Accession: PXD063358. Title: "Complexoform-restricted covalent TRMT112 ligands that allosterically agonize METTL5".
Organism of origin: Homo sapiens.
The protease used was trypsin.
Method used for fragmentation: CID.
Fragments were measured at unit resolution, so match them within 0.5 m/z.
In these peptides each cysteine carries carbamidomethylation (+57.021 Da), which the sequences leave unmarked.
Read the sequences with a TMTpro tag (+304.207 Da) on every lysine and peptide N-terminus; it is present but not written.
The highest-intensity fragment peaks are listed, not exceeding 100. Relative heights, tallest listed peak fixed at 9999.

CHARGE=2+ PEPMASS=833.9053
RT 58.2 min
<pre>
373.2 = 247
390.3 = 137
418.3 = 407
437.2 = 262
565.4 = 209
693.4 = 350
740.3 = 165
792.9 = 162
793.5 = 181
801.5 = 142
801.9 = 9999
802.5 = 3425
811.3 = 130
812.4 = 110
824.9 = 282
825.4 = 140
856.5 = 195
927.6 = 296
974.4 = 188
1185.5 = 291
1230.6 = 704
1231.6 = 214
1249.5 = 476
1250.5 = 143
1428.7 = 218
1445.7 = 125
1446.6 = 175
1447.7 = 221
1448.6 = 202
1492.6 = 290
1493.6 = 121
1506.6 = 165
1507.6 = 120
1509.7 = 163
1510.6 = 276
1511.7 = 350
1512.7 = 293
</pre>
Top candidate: LFQYASTDM(ox)DR (99%)
Modified residues: oxidation on M9; Monoisotopic mass: 1665.7993 Da; Precursor mass error: -2.0 ppm; Intensity explained: 18%; Bonds covered: 7 of 10; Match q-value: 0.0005; From protein: Myocyte-specific enhancer factor 2B (MEF2B, Q02080); Protein positions: 54-64; Neutral mass: 1665.796 Da
Matched peaks: 390.3 is a(1) | 418.3 is b(1) | 437.2 is y(3) | 565.4 is b(2) | 693.4 is b(3) | 824.9 is prec-H2O²⁺ | 856.5 is b(4) | 927.6 is b(5) | 1230.6 is b(8) | 1249.5 is y(10) | 1250.5 is y(10) iso1 | 1492.6 is b(10) | 1493.6 is b(10) iso1